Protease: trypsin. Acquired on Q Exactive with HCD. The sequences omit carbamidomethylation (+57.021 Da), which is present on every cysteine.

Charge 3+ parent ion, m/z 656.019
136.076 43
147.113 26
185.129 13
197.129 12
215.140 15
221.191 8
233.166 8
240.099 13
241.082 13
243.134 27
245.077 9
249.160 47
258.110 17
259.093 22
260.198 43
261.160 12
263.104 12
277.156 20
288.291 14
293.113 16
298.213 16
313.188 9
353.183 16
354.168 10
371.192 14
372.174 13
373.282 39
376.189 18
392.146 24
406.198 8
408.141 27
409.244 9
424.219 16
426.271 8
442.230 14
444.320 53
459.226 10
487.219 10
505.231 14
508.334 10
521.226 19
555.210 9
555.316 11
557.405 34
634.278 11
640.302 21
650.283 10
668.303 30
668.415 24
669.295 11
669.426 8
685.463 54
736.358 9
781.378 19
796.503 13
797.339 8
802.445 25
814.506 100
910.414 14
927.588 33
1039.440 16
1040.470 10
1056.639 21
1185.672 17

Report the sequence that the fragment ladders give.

The precursor at m/z 656.019 with charge 3+ has a neutral mass of 1965.035 Da.

y series read C-terminus first; origin at water plus a proton (19.018):
y1 147.113: +128.095 = K
y2 260.198: +113.085 = L/I
y3 373.282: +113.084 = L/I
y4 444.320: +71.038 = A
y5 557.405: +113.085 = L/I
y6 685.463: +128.058 = Q
y7 814.506: +129.043 = E
y8 927.588: +113.082 = L/I
y9 1056.639: +129.051 = E
y10 1185.672: +129.033 = E
Delta (MH+ - last y): 780.37 = an unassigned stretch

b ladder, starting at 1.007 for a proton, read from the N-terminus:
b2 277.156: +276.149 = a gap that may be L/I + Y (this step gives no order)
b3 406.198: +129.042 = E
b4 521.226: +115.028 = D
b6 781.378: +260.152 = a gap that may be F + L/I (this step gives no order)
b7 910.414: +129.036 = E

That gives [276.149]ED[260.152]EELEQLALLK; these steps do not settle the rest. L = Leu or Ile.

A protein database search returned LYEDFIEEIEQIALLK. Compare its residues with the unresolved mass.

276.149: LY, 276.147 by calculation
260.152: FI, 260.152 by calculation
Whole peptide: calculated 1965.035 Da, measured 1965.035.

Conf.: secure, 99%
Fragment ions:
m/z 136.08: immonium Y
m/z 147.11: y1
m/z 185.13: internal IA
m/z 215.14: internal IE-CO
m/z 233.17: internal FI-CO
m/z 240.10: internal EQ-H2O
m/z 241.08: internal EE-H2O
m/z 243.13: internal IE
m/z 245.08: internal ED
m/z 249.16: a2
m/z 258.11: internal EQ
m/z 259.09: internal EE
m/z 260.20: y2
m/z 261.16: internal FI
m/z 263.10: internal DF
m/z 277.16: b2
m/z 293.11: internal YE
m/z 298.21: internal IAL
m/z 313.19: internal QIA
m/z 353.18: internal IEQ-H2O
m/z 371.19: internal IEQ
m/z 373.28: y3
m/z 376.19: internal DFI
m/z 392.15: internal EDF
m/z 406.20: b3
m/z 408.14: internal YED
m/z 426.27: internal QIAL
m/z 442.23: internal EQIA
m/z 444.32: y4
m/z 505.23: internal EDFI
m/z 521.23: b4
m/z 555.21: internal YEDF
m/z 557.41: y5
m/z 650.28: b5-H2O
m/z 685.46: y6
m/z 781.38: b6
m/z 814.51: y7
m/z 910.41: b7
m/z 927.59: y8
m/z 1056.64: y9
m/z 1185.67: y10